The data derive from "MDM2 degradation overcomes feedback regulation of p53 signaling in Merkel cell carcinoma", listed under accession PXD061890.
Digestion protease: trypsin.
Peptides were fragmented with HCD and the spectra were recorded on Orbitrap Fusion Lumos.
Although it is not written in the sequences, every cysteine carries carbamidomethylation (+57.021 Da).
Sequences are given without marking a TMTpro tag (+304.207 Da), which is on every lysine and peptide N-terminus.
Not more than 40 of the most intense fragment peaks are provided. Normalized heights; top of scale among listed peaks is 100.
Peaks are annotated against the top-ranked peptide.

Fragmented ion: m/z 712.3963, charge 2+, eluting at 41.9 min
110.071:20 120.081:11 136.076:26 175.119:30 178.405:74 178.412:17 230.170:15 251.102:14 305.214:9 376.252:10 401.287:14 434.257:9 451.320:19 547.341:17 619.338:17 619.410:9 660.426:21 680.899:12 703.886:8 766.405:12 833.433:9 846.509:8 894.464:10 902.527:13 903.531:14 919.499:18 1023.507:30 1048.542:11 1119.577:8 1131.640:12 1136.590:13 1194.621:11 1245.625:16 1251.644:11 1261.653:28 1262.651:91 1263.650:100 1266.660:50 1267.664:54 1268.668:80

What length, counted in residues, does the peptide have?
9 residues.

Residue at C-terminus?
Arginine [R].

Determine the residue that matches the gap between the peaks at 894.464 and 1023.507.
The gap comes to 129.043. The residue that fits is glutamate (E), residue mass 129.043.

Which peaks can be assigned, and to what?
175.119 = y1 +R; 401.287 = y3 +LL; 919.499 = y7; 1048.542 = y8 +E; 376.252 = b1 +A; 619.338 = b3 +EN; 766.405 = b4 +F; 894.464 = b5 +Q; 1023.507 = b6 +E; 1136.590 = b7 +L; 703.886 = precursor-NH3^2; 120.081 = immonium F; 305.214 = intact tag

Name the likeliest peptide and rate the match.
  AENFQELLR	99%

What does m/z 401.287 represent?
The peak at m/z 401.287 comes from y3, that is, the last 3 residues (LLR), charge 1+.

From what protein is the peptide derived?
Structure-specific endonuclease subunit SLX4 (SLX4, Q8IY92), residues 812 to 820.

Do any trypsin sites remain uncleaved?
No.